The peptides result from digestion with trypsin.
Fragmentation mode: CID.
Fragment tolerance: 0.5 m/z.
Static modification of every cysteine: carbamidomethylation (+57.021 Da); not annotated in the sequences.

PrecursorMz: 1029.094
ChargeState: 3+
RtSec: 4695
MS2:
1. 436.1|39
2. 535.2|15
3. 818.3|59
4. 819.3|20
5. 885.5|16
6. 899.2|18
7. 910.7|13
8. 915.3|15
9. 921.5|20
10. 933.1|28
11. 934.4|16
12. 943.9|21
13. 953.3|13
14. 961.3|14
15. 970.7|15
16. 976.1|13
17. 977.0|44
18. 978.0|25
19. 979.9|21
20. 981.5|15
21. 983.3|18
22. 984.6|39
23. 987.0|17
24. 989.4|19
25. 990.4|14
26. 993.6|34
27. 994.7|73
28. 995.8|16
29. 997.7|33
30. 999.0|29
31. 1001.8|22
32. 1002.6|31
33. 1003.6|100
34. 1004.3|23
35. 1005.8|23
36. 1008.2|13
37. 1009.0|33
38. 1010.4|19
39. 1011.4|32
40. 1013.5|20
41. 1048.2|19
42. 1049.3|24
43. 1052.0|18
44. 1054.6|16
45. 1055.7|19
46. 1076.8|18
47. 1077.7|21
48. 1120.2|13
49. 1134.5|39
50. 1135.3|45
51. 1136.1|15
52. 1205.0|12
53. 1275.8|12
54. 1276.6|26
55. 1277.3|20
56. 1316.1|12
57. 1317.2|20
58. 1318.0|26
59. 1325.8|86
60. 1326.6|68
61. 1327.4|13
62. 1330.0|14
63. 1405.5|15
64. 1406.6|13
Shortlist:
1. DCEDHTFSIVIETMQCADDPDAVCTR | 90%
Modified residues: only the fixed ones | Chemical formula: C124H193N35O49S4 | Theoretical neutral mass: 3084.2569 Da | Intensity explained: 21% | Cleavages seen: 5 of 25 | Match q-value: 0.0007
Annotation: 436.1 = y3; 535.2 = y4; 818.3 = y7; 1048.2 = y9; 1076.8 = b18++; 1134.5 = b19++; 1325.8 = b23++; 915.3 = y8-H2O; 1010.4 = b17-H2O++; 1405.5 = y24++ or b24++; 819.3 = y7 isotope